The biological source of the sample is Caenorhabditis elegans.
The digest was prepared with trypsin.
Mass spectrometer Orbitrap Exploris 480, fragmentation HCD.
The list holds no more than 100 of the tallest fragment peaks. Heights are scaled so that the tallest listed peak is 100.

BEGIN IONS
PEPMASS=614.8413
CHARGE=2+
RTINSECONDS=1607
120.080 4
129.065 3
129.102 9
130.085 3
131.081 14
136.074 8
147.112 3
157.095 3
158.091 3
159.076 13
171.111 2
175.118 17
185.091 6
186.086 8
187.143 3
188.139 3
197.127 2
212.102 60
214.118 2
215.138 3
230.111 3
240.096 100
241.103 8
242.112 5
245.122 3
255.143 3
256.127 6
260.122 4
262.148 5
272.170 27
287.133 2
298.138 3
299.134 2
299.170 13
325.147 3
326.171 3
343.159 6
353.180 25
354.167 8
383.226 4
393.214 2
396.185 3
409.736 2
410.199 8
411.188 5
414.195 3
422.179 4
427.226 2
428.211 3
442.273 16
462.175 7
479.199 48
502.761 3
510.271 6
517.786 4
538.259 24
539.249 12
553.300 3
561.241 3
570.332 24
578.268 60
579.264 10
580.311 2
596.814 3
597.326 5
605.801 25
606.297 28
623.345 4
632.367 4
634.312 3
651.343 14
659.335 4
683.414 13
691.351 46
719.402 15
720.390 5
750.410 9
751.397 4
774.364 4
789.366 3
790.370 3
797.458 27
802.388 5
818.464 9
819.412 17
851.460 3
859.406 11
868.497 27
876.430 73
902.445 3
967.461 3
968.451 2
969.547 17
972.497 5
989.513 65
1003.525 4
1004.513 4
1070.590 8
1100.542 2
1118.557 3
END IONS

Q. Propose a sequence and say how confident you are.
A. SATTANIQGIPR (prob. 0.90)

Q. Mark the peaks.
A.
a2+ 131.081
y1-NH3+ 158.091
b2+ 159.076
y1+ 175.118
b3-H2O+ 242.112
y2-NH3+ 255.143
b3+ 260.122
y2+ 272.170
int(TAN) 287.133
int(ANI) 299.170
b4-H2O+ 343.159
b5-H2O+ 414.195
int(ANIQ) 427.226
y4+ 442.273
y5-NH3+ 553.300
y5+ 570.332
b7+ 659.335
y6+ 683.414
y7+ 797.458
y8-NH3+ 851.460
y8+ 868.497
y9+ 969.547
y10+ 1070.590

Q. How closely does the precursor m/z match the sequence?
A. The calculated value is m/z 614.8359, and the resulting error is +8.9 ppm.

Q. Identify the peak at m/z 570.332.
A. The identity of the m/z 570.332 peak is y5+: the last 5 residues (QGIPR), charge 1+.